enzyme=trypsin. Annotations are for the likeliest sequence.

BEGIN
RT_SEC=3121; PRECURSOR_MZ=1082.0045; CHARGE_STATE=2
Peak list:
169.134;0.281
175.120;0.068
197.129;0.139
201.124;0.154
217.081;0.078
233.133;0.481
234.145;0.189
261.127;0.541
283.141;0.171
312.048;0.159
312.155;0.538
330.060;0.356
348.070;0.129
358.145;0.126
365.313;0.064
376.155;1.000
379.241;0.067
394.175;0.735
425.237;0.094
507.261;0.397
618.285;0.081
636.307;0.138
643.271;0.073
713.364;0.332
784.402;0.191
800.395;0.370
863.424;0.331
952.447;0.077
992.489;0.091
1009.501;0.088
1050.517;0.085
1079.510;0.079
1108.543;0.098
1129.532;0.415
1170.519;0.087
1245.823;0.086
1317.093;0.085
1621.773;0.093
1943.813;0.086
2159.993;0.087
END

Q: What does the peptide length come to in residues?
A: It contains 18 residues.

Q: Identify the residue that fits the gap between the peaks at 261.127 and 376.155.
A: A gap of 115.028 fits aspartate (D), residue mass 115.027.

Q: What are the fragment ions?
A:
y(2): 234.145
y(3): 394.175
y(4): 507.261
y(5): 636.307
y(7): 863.424
y(9): 1129.532
b(2): 261.127
b(3): 376.155
y(5)-H2O: 618.285
b(2)-CH4SO: 197.129
b(3)-CH4SO: 312.155
b(3)-H2O: 358.145
b(4)-CH4SO: 425.237
a(2): 233.133
internal LS: 201.124
internal SE: 217.081

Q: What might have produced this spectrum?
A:
1. M(+15.99)IDLSEESLHENIEIC(+57.02)SK (99%)

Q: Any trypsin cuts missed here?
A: No site was missed.

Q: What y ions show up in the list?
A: y2, y3, y4, y5, y7 and y9.

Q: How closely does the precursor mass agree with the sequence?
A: From the calculated m/z, 1082.0008, an error of +3.4 ppm follows.

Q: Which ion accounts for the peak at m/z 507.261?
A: The identity of the m/z 507.261 peak is y(4): the last 4 residues (ICSK), charge 1+.